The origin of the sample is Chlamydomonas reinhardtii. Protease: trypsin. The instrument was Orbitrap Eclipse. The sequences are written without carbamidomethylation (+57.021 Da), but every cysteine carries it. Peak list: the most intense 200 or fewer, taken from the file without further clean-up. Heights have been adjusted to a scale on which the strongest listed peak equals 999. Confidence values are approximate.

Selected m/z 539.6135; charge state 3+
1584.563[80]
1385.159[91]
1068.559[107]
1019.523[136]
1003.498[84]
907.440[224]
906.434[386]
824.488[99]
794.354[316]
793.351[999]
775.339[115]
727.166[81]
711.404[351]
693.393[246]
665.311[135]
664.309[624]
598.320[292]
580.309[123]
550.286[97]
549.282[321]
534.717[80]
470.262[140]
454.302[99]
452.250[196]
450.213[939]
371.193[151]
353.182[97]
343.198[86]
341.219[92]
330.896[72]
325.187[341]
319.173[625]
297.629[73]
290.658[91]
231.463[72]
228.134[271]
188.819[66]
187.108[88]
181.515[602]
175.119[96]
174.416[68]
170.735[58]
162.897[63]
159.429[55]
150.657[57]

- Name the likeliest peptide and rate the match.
  - EAGIVQLLEDVMGSR, very high, 99%

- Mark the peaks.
  793.35 y7
450.21 y4
319.17 y3
664.31 y6
906.43 y8
711.40 b7
549.28 y5
794.35 y7 13C
598.32 b6
228.13 VQ internal
693.39 b7-H2O
907.44 y8 13C
452.25 b5-H2O
371.19 b4
470.26 b5
1019.52 y9
665.31 y6 13C
580.31 b6-H2O
775.34 y7-H2O
1068.56 b10
454.30 IVQL internal
824.49 b8
353.18 b4-H2O
550.29 y5 13C
175.12 y1
341.22 IVQ internal
343.20 a4

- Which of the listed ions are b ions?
  b4, b5, b6, b7, b8 and b10.

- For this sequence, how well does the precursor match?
  Compared with the calculated m/z (539.6153), the error amounts to -3.3 ppm.

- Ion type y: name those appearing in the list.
  y1, y3, y4, y5, y6, y7, y8 and y9.

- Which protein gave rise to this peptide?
  Uncharacterized protein (CHLRE_16g679700v5, A0A2K3CV68), residues 469 to 483.